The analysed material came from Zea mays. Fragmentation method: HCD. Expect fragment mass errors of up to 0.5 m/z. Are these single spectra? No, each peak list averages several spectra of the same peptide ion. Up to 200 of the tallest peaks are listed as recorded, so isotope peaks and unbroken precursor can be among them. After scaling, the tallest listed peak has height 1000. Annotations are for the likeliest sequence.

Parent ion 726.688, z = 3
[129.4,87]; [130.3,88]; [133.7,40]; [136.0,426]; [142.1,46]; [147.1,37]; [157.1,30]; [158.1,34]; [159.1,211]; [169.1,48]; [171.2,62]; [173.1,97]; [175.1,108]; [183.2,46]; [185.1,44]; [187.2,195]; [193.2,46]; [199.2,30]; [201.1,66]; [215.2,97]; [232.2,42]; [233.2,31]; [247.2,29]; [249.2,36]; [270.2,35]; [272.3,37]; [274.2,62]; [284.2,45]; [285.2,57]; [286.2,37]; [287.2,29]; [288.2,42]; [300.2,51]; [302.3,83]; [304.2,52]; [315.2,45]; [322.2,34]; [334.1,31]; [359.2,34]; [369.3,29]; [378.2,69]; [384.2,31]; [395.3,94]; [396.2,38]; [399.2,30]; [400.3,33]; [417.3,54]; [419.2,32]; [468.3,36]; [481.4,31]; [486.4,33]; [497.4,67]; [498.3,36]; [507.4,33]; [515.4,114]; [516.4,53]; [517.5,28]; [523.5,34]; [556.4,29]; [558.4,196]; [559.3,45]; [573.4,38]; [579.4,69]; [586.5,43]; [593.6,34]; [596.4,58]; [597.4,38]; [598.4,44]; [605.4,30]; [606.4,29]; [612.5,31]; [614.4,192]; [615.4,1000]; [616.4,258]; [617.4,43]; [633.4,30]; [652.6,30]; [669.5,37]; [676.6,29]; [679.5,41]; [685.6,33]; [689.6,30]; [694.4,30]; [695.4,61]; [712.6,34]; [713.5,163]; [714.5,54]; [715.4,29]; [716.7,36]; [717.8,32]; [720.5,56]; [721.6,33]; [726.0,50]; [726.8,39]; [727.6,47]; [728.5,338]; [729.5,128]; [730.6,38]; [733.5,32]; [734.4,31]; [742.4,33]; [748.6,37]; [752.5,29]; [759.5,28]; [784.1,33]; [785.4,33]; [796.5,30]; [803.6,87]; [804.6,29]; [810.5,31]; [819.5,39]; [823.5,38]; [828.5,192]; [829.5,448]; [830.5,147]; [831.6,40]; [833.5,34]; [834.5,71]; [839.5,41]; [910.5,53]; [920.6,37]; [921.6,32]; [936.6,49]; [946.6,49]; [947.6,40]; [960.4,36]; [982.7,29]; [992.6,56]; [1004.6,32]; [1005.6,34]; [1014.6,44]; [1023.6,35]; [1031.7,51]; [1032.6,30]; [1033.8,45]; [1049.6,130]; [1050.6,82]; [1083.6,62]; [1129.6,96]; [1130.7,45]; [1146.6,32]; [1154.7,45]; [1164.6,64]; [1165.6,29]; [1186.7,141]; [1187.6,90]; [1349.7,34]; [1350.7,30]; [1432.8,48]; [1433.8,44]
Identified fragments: 175.1 [y1 +R] | 232.2 [y2 +G] | 395.3 [y3 +Y] | 558.4 [y4 +Y] | 615.4 [y5 +G] | 829.5 [y7 +TI] | 992.6 [y8 +Y] | 1049.6 [y9 +G] | 1164.6 [y10 +D] | 315.2 [b3 +KGE] | 515.4 [b5 +TV] | 614.4 [b6 +V] | 713.5 [b7 +V] | 828.5 [b8 +D] | 1014.6 [b9 +W] | 1129.6 [b10 +D] | 1186.7 [b11 +G] | 1349.7 [b12 +Y] | 215.2 [y2-NH3] | 596.4 [b6-H2O] | 136.0 [imm(Y)] | 159.1 [imm(W)] | 559.3 [y4 isotope] | 616.4 [y5 isotope] | 714.5 [b7 isotope] | 830.5 [y7 isotope] | 1050.6 [y9 isotope] | 1130.7 [b10 isotope] | 1165.6 [y10 isotope] | 1187.6 [b11 isotope]
Candidate peptides:
1) KGETVVVDWDGYTIGYYGR 0.99
Share of listed intensity explained: 46%
Cleavages seen: 14 of 18